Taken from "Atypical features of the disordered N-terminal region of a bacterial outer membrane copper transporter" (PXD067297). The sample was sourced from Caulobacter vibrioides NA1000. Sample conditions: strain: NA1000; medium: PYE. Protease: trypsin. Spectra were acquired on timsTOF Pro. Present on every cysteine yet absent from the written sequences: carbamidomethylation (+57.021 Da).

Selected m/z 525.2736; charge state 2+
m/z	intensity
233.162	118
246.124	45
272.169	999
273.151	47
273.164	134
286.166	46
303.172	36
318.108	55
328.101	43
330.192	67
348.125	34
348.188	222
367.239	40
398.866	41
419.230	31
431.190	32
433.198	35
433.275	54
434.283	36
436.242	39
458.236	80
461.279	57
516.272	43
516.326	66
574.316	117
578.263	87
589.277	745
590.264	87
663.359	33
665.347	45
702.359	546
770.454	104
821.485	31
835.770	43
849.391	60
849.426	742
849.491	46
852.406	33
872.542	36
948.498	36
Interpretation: TVFLMADPR - 0.99
PTMs: none; Elemental formula: C47H76N12O13S; Theoretical neutral mass: 1048.5376 Da; Precursor mass error: -4.7 ppm; Bond coverage: 7 of 8; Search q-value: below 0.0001; Protein match: Phosphopantetheine adenylyltransferase (coaD, B8GVE7); Residues: 117-125; Cleavage: one end was not made by the enzyme; Residues the ladder does not order: P8-R9
Labelled peaks: [(272.169, "y2"), (348.188, "b3"), (458.236, "y4"), (461.279, "b4"), (516.272, "prec-H2O^2"), (574.316, "b5-H2O"), (589.277, "y5"), (663.359, "b6"), (702.359, "y6"), (849.426, "y7"), (948.498, "y8")]